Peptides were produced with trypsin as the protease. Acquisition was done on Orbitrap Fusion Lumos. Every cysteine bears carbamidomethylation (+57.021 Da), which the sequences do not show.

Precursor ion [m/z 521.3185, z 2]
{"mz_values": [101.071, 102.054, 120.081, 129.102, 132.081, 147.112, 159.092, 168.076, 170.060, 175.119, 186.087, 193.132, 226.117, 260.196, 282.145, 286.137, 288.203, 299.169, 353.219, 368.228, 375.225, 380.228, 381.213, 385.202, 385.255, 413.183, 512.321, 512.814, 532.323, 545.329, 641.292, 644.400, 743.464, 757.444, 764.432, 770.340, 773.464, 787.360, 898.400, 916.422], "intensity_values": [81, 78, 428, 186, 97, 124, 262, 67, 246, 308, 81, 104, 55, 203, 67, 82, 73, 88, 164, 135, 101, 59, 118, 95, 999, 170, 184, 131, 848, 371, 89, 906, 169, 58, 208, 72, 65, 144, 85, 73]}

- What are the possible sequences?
  1. QGLVVGIDLK: very strong

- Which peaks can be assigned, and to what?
  147.112 -> y1, 260.196 -> y2, 375.225 -> y3, 545.329 -> y5, 644.400 -> y6, 743.464 -> y7, 186.087 -> b2, 299.169 -> b3, 129.102 -> y1-H2O, 168.076 -> b2-H2O, 282.145 -> b3-NH3, 380.228 -> b4-H2O, 381.213 -> b4-NH3, 764.432 -> b8-H2O, 101.071 -> a1, 286.137 -> internal GID

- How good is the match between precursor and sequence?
  The calculated m/z comes out at 521.3188, for an error of -0.5 ppm.

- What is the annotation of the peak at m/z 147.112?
  m/z 147.112 is assigned as y1, that is, the last residue (K), charge 1+.